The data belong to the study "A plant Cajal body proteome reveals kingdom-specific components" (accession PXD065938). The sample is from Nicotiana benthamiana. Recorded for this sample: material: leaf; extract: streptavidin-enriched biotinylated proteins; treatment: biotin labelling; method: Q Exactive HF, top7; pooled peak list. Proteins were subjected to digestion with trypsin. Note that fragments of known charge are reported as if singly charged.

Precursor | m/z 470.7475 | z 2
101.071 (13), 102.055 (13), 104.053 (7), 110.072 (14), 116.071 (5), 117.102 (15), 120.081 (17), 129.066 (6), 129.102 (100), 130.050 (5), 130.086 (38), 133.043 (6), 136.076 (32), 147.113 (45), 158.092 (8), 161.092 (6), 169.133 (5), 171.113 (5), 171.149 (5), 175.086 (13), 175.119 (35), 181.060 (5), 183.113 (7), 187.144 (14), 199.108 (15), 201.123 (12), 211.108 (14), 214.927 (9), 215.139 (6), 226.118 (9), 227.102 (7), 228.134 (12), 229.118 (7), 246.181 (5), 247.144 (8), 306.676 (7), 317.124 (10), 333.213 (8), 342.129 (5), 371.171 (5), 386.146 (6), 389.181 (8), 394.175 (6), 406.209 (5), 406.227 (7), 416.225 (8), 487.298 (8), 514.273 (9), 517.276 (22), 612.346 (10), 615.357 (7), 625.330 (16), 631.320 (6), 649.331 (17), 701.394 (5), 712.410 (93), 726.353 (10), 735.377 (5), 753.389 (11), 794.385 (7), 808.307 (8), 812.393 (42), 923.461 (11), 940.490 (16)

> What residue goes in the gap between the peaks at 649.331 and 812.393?
The residue matching the gap of 163.062 is tyrosine (Y), residue mass 163.063.

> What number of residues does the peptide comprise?
It contains 7 residues.

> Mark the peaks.
y1-H2O 129.102, y1-NH3 130.086, immonium Y 136.076, y1 147.113, y2 246.181, y3 333.213, b3-NH3 389.181, b3 406.209, y4-H2O 517.276, y5-H2O 631.320, y5 649.331, b6 794.385, y6 812.393, prec 940.490

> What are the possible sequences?
KYNW[+15.9949]SVK (90%)

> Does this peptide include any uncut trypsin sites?
1 (after K1).